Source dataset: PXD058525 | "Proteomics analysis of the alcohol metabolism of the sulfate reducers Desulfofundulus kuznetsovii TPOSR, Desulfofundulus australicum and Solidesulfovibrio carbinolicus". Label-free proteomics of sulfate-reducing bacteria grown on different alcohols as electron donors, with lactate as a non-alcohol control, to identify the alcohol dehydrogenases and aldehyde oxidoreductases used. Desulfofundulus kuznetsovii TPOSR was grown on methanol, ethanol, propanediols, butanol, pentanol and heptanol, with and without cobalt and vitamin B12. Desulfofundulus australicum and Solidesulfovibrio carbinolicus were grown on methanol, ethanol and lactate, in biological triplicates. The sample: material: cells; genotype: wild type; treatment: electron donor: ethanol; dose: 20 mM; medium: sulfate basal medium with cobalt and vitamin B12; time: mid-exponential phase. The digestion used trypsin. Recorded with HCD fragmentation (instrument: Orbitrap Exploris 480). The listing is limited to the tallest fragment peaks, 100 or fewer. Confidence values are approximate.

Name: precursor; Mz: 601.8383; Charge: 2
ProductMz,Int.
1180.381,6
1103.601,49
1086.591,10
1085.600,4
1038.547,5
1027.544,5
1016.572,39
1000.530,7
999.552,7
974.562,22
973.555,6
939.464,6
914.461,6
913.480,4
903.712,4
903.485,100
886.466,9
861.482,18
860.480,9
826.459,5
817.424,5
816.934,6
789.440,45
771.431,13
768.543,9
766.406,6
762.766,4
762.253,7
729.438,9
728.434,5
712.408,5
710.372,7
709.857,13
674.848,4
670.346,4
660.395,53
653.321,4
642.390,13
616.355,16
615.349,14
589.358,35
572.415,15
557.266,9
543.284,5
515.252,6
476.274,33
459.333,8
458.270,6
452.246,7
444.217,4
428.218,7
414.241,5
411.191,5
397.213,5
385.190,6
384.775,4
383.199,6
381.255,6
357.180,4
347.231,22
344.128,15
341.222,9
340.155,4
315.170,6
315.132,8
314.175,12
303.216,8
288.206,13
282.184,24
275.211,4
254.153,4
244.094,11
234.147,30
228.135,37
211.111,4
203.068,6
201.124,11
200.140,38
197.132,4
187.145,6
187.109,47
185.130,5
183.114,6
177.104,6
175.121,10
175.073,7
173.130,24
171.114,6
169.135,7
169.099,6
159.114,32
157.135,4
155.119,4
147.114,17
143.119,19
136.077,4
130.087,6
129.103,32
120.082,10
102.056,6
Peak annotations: 102.056 immonium E | 129.103 y1-H2O | 130.087 y1-NH3 | 147.114 y1 | 157.135 internal-AI-CO | 159.114 a2 | 169.099 b2-H2O | 173.130 internal-SL-CO | 183.114 internal-SL-H2O | 185.130 internal-AI | 187.109 b2 | 200.140 internal-LN-CO | 201.124 internal-SL | 228.135 internal-LN | 234.147 y2 | 244.094 internal-NE | 282.184 b3-H2O | 314.175 internal-EAI | 315.132 internal-NEA | 315.170 internal-SLN | 347.231 y3 | 357.180 internal-LNE | 397.213 b4-NH3 | 414.241 b4 | 428.218 internal-LNEA | 452.246 y8++ | 476.274 y4 | 543.284 b5 | 589.358 y5 | 642.390 y6-H2O | 660.395 y6 | 710.372 b7-NH3 | 771.431 y7-H2O | 789.440 y7 | 886.466 y8-NH3 | 903.485 y8 | 999.552 y9-NH3 | 1016.572 y9 | 1038.547 b10-H2O | 1085.600 y10-H2O | 1103.601 y10
Proposed peptides:
1) VSLNEAIELSK: secure
Elemental formula: C52H91N13O19
Mass error: +5.5 ppm
Protein match: Transcription antitermination protein NusB (nusB, A0A4P6HS89)
Location: 116-126
Observed mass: 1201.662 Da
Residues the ladder does not order: none